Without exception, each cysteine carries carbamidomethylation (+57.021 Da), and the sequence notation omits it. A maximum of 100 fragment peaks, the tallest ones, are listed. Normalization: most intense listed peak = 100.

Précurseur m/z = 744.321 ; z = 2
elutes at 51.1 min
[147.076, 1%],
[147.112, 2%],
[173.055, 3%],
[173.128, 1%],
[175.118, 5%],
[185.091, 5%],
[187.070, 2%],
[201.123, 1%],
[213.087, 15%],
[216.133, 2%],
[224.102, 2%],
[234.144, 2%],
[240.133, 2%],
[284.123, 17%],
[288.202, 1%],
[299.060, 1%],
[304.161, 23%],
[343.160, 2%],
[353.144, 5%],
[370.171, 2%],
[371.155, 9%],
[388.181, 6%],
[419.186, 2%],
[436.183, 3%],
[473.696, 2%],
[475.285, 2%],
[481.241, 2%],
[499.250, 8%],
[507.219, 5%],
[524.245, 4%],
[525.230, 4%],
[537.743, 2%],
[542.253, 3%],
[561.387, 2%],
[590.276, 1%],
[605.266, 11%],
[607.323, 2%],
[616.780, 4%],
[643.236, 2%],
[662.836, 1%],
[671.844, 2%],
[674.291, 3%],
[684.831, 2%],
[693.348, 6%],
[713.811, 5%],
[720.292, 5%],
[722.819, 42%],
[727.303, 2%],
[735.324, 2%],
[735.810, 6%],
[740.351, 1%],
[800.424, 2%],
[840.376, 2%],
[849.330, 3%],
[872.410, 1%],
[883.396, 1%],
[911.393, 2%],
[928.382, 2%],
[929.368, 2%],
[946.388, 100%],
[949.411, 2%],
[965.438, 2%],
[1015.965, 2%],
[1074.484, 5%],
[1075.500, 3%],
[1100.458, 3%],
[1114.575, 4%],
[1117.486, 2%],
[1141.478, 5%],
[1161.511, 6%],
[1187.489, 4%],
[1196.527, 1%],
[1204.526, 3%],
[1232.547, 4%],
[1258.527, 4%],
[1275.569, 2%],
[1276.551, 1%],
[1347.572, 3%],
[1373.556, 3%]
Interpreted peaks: y_1 +R at 175.118, y_2 +E at 304.161, y_3 +D at 419.186, y_4 +W at 605.266, y_5 +D at 720.292, y_6 +E at 849.330, y_7 +P at 946.388, y_7^2 at 473.696, y_8 +K(+43.01) at 1117.486, y_9 +S at 1204.526, b_2 +PD at 213.087, b_3 +A at 284.123, b_4 +S at 371.155, b_5 +K(+43.01) at 542.253, y_7-H2O at 928.382, y_7-NH3 at 929.368, y_8-NH3 at 1100.458, y_9-NH3 at 1187.489, y_10-NH3 at 1258.527, y_11-NH3 at 1373.556, b_4-H2O at 353.144, b_5-H2O at 524.245, b_5-NH3 at 525.230, a_2 at 185.091, a_4 at 343.160, parent-NH3^2 at 735.810, internal DA at 187.070, internal PEDWD at 643.236
Candidates: {"PDASK(+43.01)PEDWDER": "probable"}
PTMs: carbamylation on K5
Monoisotopic mass: 1486.6325 Da
Matched intensity: 59%
Source protein: Calreticulin (CALR, P27797)
Species: Homo sapiens
Precursor neutral mass: 1486.627 Da
Residues the ladder does not order: P1-D2

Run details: The material is from Homo sapiens. The sample: strain: NB4; material: cells; medium: RPMI-1640; method: label-free nanoLC-MS/MS, Q Exactive, Top10 HCD. Peptide fragmentation: HCD.